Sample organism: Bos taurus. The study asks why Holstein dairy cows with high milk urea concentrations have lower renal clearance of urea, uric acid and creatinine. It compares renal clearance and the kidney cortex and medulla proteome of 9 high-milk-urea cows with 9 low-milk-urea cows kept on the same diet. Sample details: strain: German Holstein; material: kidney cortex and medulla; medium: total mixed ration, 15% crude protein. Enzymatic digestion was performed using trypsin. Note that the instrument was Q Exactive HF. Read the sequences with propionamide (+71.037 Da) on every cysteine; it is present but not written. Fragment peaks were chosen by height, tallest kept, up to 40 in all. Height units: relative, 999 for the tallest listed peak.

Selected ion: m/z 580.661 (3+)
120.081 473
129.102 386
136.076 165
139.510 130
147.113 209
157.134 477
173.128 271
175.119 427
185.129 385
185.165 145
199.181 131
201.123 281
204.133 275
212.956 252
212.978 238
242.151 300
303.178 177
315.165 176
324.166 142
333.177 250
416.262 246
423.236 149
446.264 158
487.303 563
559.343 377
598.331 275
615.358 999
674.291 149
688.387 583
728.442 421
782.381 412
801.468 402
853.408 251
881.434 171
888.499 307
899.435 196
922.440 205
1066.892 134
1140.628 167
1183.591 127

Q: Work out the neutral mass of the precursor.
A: In daltons, 1738.961, from (m/z − 1.00728) × 3.

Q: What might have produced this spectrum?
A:
1. AILQSSPDSLLQALQR - high

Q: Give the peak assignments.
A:
175.119 → y1
303.178 → y2
416.262 → y3
487.303 → y4
615.358 → y5
728.442 → y6
1140.628 → y10
185.129 → b2
598.331 → y5-NH3
881.434 → b9-H2O
157.134 → a2

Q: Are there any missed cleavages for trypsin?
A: Missed sites: 0.

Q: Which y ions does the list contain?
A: y1, y2, y3, y4, y5, y6 and y10.

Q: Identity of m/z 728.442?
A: m/z 728.442 represents y6, namely the last 6 residues (LQALQR), charge 1+.